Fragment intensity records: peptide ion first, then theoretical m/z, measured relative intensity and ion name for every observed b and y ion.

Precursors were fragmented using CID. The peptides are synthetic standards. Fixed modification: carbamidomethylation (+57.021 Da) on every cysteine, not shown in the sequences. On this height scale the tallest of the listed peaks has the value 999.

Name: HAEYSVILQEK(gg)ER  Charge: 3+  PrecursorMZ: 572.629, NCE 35
175.119 80 y1
209.103 20 b2
251.108 30 b4²⁺
273.653 20 y3²⁺
294.624 10 b5²⁺
304.162 170 y2
338.146 40 b3
344.158 30 b6²⁺
400.701 380 b7²⁺
402.204 100 y5²⁺
457.243 220 b8²⁺
458.746 519 y6²⁺
501.209 130 b4
515.288 270 y7²⁺
521.272 50 b9²⁺
546.299 480 y3
564.822 999 y8²⁺
585.793 50 b10²⁺
588.241 130 b5
608.338 40 y9²⁺
675.342 569 y4
687.310 689 b6
689.870 40 y10²⁺
706.862 80 b11²⁺
754.391 110 y11²⁺
771.383 110 b12²⁺
789.910 110 y12²⁺
800.394 869 b7
803.401 579 y5
913.478 160 b8
916.485 290 y6
1029.569 60 y7
1041.536 50 b9
1170.579 20 b10

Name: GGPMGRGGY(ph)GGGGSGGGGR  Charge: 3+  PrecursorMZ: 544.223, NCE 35
212.103 68 b3
289.162 45 y3
302.644 45 y8²⁺
331.154 68 y9²⁺
343.143 91 b4
346.183 136 y4
359.665 91 y10²⁺
400.165 68 b5
403.205 477 y5
457.173 272 b9²⁺
481.180 45 y11²⁺
485.684 204 b10²⁺
490.237 295 y6
509.691 45 y12²⁺
514.194 363 b11²⁺
538.201 454 y13²⁺
556.266 91 b6
571.216 272 b13²⁺
604.280 227 y8
613.287 45 b7
614.732 341 b14²⁺
616.252 68 y14²⁺
643.243 159 b15²⁺
644.763 999 y15²⁺
661.301 159 y9
670.309 159 b8
671.753 68 b16²⁺
700.264 91 b17²⁺
710.283 204 y16²⁺
718.323 250 y10
728.775 23 b18²⁺
758.809 159 y17²⁺
913.339 136 b9
970.360 45 b10
1027.382 23 b11

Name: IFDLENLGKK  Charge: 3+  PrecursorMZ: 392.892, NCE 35
261.160 130 b2
280.182 30 y5²⁺
332.229 30 y3
344.703 10 y6²⁺
376.187 30 b3
401.245 60 y7²⁺
458.759 709 y8²⁺
532.293 999 y9²⁺
559.356 20 y5
688.399 20 y6
732.356 10 b6

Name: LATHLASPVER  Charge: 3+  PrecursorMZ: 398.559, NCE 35
175.119 30 y1
185.128 120 b2
250.645 649 y4²⁺
268.663 30 b5²⁺
294.161 180 y5²⁺
304.162 190 y2
329.680 30 y6²⁺
347.698 170 b7²⁺
403.230 80 y3
423.235 70 b4
445.758 40 b9²⁺
454.751 30 y8²⁺
500.283 380 y4
505.275 999 y9²⁺
510.280 30 b10²⁺
536.319 30 b5
540.793 450 y10²⁺
587.315 170 y5
607.356 80 b6
658.352 70 y6
694.388 160 b7
771.436 40 y7

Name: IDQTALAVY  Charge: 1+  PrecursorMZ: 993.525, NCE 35
357.177 20 b3
529.262 50 b5
642.346 90 b6
713.383 280 b7
812.451 999 b8

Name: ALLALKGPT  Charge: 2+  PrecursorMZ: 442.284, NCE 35
185.128 430 b2
217.118 20 y2
274.140 170 y3
298.213 350 b3
350.224 410 y7²⁺
369.250 420 b4
382.755 120 b8²⁺
402.235 240 y4
406.766 20 y8²⁺
482.334 220 b5
515.319 470 y5
586.356 599 y6
610.429 180 b6
667.450 50 b7
699.440 999 y7
764.503 40 b8

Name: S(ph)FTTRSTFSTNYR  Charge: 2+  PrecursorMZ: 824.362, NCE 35
338.182 10 y2
452.225 20 y3
553.273 20 y4
566.281 70 y9²⁺
616.805 150 y10²⁺
640.305 90 y5
655.774 10 b11²⁺
667.328 410 y11²⁺
673.271 30 b5
740.863 999 y12²⁺
760.303 60 b6
787.373 40 y6
888.421 50 y7
975.453 80 y8
1008.419 40 b8
1196.498 20 b10
1473.605 20 b12

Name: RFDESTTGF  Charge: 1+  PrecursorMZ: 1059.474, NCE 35
304.177 30 b2
419.204 999 b3
548.246 440 b4
635.278 50 b5
736.326 50 b6
837.374 100 b7
894.395 220 b8
903.373 10 y8

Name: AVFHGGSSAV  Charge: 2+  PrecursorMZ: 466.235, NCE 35
171.113 80 b2
189.123 90 y2
276.155 30 y3
318.181 20 b3
363.187 40 y4
372.177 40 b8²⁺
381.182 50 y8²⁺
407.696 789 b9²⁺
430.717 20 y9²⁺
455.240 30 b4
477.230 20 y6
569.283 30 b6
614.289 40 y7
656.315 80 b7
743.347 200 b8
761.358 370 y8
814.384 999 b9